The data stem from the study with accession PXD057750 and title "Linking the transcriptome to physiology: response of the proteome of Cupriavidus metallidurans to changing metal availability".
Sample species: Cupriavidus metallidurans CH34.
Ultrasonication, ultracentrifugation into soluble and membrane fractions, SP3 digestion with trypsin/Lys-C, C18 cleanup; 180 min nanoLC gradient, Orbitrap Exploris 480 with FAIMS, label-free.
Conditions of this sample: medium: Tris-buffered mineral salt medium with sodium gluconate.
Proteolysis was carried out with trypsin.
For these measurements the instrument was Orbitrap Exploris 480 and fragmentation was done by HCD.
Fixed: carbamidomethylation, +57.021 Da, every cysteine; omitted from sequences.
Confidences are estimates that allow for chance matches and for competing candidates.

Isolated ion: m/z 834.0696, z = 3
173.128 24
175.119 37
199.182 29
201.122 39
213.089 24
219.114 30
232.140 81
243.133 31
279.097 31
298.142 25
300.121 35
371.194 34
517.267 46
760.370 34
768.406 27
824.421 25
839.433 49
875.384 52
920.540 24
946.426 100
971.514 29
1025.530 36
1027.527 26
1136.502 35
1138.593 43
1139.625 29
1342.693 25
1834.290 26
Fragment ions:
y1 +R 175.119
y2 +G 232.140
y5 +GLD 517.267
y7 +NE 760.370
y8 +D 875.384
y9 +A 946.426
b2 +EL 243.133
b4 +AG 371.194
b7 +HFL 768.406
b8 +A 839.433
b9 +W 1025.530
b10 +L 1138.593
internal LS-CO 173.128
internal LS 201.122
Top candidate: ELAGHFLAWLSETVADNEGLDGR, 0.90
Mods: none
Mass error: -6.4 ppm
Cleavages seen: 12 of 22
Organism: Cupriavidus metallidurans
Measured neutral mass: 2499.187 Da
Order not fixed by the main ion series: E1-L2, A3-G4, H5-L7, S11-V14, N17-E18, G19-D21